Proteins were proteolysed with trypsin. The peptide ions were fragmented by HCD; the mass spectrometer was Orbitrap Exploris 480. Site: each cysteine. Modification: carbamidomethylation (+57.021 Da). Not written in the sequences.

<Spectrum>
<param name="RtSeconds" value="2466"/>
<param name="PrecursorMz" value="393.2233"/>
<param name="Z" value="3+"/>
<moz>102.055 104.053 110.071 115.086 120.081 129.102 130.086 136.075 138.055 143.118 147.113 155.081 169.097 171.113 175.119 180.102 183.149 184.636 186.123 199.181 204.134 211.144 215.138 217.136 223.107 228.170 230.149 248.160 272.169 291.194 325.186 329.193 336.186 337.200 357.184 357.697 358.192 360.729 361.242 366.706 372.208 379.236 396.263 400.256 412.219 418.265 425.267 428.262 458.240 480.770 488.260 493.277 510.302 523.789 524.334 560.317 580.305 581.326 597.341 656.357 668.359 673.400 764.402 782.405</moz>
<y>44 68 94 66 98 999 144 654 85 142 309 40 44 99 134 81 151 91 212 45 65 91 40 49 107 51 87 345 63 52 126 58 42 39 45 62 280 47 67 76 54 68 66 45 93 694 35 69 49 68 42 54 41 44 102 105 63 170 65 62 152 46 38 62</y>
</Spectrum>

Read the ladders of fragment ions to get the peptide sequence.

Since the precursor at m/z 393.2233 has charge 3+, its neutral mass is 1176.648 Da.

Reading the y ions from the C-terminus, with water plus a proton (19.018) as the start:
y1 147.113: +128.095 = K
y2 248.160: +101.047 = T
y3 361.242: +113.082 = L/I
y4 418.265: +57.023 = G
y5 581.326: +163.061 = Y
y6 668.359: +87.033 = S
y7 782.405: +114.046 = N
Gap from the last y ion to MH+: 395.25 = residues not identified by this step

From the N-terminus, the b series, with one proton (1.007) as its origin:
b2 186.123: +185.116 = maybe G + K; order not shown
b4 396.263: +210.140 = maybe L/I + P; order not shown
b5 510.302: +114.039 = N
b6 597.341: +87.039 = S

Result: <185.116><210.140>NSYGLTK, incomplete where a mass is shown. I and L are not distinguished.

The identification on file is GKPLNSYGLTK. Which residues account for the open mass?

Gap 185.116 -> GK (185.116)
Gap 210.140 -> PL (210.137)
Whole peptide: calculated 1176.650 Da, measured 1176.648.

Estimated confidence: 99%
Annotated peaks:
  129.102 y1-H2O
  130.086 y1-NH3
  136.075 immonium Y
  143.118 int. GL-CO
  147.113 y1
  169.097 b2-NH3
  171.113 int. GL
  183.149 int. PL-CO
  186.123 b2
  211.144 int. PL
  215.138 int. LT
  230.149 y2-H2O
  248.160 y2
  325.186 int. PLN
  361.242 y3
  379.236 b4-NH3
  396.263 b4
  400.256 y4-H2O
  412.219 int. PLNS
  418.265 y4
  488.260 y9-NH3(2+)
  493.277 b5-NH3
  510.302 b5
  580.305 b6-NH3
  581.326 y5
  597.341 b6
  668.359 y6
  764.402 y7-H2O
  782.405 y7